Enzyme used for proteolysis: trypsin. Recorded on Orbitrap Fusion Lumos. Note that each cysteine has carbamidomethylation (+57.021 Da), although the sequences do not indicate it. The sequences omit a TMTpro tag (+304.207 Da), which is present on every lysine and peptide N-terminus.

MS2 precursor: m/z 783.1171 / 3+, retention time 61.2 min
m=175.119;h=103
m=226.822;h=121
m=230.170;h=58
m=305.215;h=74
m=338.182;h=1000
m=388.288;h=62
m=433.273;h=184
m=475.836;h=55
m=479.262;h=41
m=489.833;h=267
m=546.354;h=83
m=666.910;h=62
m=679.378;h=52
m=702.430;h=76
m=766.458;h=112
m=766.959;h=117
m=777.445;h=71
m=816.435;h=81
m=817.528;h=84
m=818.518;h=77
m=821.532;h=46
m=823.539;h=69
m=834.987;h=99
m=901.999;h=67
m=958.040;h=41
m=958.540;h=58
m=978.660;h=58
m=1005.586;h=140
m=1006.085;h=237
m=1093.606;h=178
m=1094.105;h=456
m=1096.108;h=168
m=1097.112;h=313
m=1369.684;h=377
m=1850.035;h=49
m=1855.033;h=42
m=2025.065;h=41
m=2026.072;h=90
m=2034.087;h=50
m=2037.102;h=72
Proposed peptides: {"QLKPQEAQHLLDYR": "99%"}
Chemical formula: C93[13C]14H173N25[15N]4O29; Share of listed intensity explained: 61%; Residues whose order the peaks leave open: P4-E6, L10-D12
Identified fragments:
mz,ion
175.119,y_1
338.182,y_2
679.378,y_5
816.435,y_6
1369.684,y_11
958.040,y_13++
433.273,b_1
546.354,b_2
978.660,b_3
489.833,b_3++
666.910,b_6++
702.430,b_7++
766.458,b_8++
834.987,b_9++
1005.586,b_12++
777.445,parent-NH3+++
479.262,internal HLLD
305.215,tag ion
766.959,b_8++ isotope
958.540,y_13++ isotope
1006.085,b_12++ isotope